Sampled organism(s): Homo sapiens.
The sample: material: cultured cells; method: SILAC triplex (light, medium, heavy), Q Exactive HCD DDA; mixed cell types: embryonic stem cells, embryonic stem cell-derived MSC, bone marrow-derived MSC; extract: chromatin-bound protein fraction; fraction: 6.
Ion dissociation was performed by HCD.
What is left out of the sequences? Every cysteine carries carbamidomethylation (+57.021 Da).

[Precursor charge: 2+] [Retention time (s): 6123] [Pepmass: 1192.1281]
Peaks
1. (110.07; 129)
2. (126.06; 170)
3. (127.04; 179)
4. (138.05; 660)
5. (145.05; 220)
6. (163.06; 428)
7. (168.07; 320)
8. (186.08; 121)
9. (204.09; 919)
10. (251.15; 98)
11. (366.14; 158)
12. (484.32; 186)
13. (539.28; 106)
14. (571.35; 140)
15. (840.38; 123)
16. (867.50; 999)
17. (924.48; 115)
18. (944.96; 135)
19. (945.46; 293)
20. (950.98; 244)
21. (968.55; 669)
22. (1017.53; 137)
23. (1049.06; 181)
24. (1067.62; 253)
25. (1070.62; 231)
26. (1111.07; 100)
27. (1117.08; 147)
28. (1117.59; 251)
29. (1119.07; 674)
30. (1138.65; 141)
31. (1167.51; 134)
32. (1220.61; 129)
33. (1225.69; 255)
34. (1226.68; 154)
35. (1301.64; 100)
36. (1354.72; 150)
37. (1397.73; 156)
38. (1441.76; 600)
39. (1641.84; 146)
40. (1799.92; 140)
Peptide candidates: {"ANTPLSGTTVSESAVTPAQSPVLR": "90%"}
Formula: C101H171N29O37; Theoretical neutral mass: 2382.2391 Da; Error: +1.1 ppm; From protein: Polypyrimidine tract-binding protein 2 (PTBP2, Q9UKA9); Position in protein: 159-182; Species: Homo sapiens; Order not fixed by the main ion series: A1-T3, P4-V10, P17-Q19, P21-R24
Annotation: 484.32 (y4) | 571.35 (y5) | 867.50 (y8) | 924.48 (b10-H2O) | 968.55 (y9) | 1049.06 (y21++) | 1067.62 (y10) | 1138.65 (y11) | 1225.69 (y12) | 1354.72 (y13) | 1441.76 (y14)